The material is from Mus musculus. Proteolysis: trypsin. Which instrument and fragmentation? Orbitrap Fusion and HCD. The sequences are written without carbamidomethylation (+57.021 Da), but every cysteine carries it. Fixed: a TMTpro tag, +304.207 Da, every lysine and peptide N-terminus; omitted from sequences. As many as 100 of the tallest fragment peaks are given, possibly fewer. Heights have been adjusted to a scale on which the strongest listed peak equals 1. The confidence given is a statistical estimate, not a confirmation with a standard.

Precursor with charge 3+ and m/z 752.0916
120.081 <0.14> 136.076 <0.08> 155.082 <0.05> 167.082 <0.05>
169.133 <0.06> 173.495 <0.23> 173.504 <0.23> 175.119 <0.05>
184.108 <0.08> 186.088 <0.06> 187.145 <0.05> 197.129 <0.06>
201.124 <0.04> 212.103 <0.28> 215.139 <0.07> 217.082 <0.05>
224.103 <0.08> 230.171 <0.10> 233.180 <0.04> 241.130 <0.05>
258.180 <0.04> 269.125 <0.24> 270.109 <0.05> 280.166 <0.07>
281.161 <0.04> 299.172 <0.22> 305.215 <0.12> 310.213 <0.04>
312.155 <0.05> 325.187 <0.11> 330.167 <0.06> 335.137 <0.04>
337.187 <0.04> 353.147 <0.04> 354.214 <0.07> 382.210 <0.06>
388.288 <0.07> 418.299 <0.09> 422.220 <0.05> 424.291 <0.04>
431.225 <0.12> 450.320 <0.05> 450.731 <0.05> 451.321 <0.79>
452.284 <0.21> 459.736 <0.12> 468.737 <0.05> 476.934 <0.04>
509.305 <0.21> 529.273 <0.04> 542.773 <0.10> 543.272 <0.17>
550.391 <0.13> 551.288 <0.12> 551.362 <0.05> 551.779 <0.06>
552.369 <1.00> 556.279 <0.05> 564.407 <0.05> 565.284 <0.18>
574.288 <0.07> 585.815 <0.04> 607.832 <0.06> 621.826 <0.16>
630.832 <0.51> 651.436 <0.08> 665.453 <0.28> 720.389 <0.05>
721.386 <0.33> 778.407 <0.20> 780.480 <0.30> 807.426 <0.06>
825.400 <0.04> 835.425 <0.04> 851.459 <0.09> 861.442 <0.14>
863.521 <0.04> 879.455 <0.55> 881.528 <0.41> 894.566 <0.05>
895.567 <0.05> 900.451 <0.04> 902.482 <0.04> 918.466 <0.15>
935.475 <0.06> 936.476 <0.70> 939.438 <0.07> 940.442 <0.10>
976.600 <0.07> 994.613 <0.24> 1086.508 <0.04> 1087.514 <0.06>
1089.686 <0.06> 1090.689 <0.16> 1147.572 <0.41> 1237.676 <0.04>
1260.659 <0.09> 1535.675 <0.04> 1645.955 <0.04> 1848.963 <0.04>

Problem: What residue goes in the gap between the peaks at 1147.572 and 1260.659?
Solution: Observed difference: 113.087. Matching residue: leucine or isoleucine (L/I). Residue mass: 113.084.

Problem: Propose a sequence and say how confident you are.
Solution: FGPDGTGPNILTDITK, 99%

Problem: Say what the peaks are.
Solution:
ion	m/z
y1	451.321
y2	552.369
y3	665.453
y4	780.480
y5	881.528
y6	994.613
b1	452.284
b2	509.305
b4	721.386
b5	778.407
b6	879.455
b7	936.476
b9	1147.572
b10	1260.659
y5-H2O	863.521
y6-H2O	976.600
y7-H2O	1089.686
b6-H2O	861.442
b7-H2O	918.466
a1	424.291
a6	851.459
internal-GP	155.082
internal-PN-CO	184.108
internal-LT-CO	187.145
internal-LT-H2O	197.129
internal-PN	212.103
internal-LT	215.139
internal-TD	217.082
internal-GPN	269.125
internal-GPD	270.109
internal-LTD-H2O	312.155
internal-PNI	325.187
internal-LTD	330.167
internal-GPNI	382.210
imm. F	120.081
cleaved tag	305.215

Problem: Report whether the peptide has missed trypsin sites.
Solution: Zero missed sites.

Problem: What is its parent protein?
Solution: Elongation factor 2 (Eef2, P58252), residues 652 to 667.

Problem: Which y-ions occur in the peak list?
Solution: y1, y2, y3, y4, y5 and y6.